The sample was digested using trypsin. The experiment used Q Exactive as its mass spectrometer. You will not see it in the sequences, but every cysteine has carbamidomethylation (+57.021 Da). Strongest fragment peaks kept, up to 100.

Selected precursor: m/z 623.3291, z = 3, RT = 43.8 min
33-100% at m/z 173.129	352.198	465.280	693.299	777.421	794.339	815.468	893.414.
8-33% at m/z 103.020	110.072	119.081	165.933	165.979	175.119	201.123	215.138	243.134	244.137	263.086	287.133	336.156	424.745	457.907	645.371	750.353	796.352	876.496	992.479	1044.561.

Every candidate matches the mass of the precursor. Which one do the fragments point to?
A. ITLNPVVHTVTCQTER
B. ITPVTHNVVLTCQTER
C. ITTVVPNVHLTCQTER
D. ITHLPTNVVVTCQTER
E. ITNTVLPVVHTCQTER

The peptide is ITHLPTNVVVTCQTER (D).

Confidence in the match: secure
Fragment assignments: 794.34: y6 | 893.41: y7 | 777.42: b7 | 352.20: b3 | 465.28: b4 | 173.13: internal VT-CO | 693.30: y5 | 215.14: b2 | 992.48: y8 | 201.12: internal VT | 876.50: b8 | 645.37: b6-H2O | 175.12: y1 | 287.13: y2-NH3 | 110.07: imm. H